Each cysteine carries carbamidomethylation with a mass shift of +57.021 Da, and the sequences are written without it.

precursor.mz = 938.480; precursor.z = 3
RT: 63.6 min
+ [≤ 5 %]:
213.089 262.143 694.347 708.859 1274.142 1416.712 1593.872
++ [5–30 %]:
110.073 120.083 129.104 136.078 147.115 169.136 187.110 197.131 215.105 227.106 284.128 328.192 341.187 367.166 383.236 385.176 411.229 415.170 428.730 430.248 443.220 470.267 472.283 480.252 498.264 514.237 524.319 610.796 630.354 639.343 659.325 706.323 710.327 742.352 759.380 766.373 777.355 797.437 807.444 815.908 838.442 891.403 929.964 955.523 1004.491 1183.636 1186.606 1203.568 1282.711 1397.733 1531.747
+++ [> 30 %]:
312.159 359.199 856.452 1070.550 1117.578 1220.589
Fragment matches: imm. H 110.073 | y1-H2O 129.104 | y1 147.115 | int. PV-CO 169.136 | int. VD-CO 187.110 | int. PV 197.131 | b2 213.089 | int. VD 215.105 | int. PE 227.106 | y2 262.143 | int. PEG 284.128 | int. PVD 312.159 | int. DVL 328.192 | y3-H2O 341.187 | y3 359.199 | int. PEGT 385.176 | int. PVDV 411.229 | y8++ 428.730 | int. DVLD 443.220 | y4 472.283 | int. PEGTL 498.264 | b11++ 610.796 | y6 630.354 | int. PVDVLD 639.343 | b12++ 659.325 | b13++ 708.859 | b14++ 766.373 | y15++ 797.437 | b15++ 815.908 | y8-H2O 838.442 | y8 856.452 | b17++ 929.964 | y9 955.523 | y10 1070.550 | y11 1183.636 | b11-NH3 1203.568 | b11 1220.589 | y12 1282.711 | y13 1397.733 | b13 1416.712 | b14 1531.747 | y15 1593.872
Peptide matches:
- PDGELHANLLCPVDVLDVPEGTLPDK	0.99
Mods: only the fixed ones
Chemical formula: C123H197N31O42S
Bonds covered: 14 of 25
From protein: Iduronate 2-sulfatase (IDS, P22304)
Organism: Homo sapiens
Measured neutral mass: 2812.418 Da

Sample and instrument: The specimen is from Homo sapiens. Ions fragmented via HCD.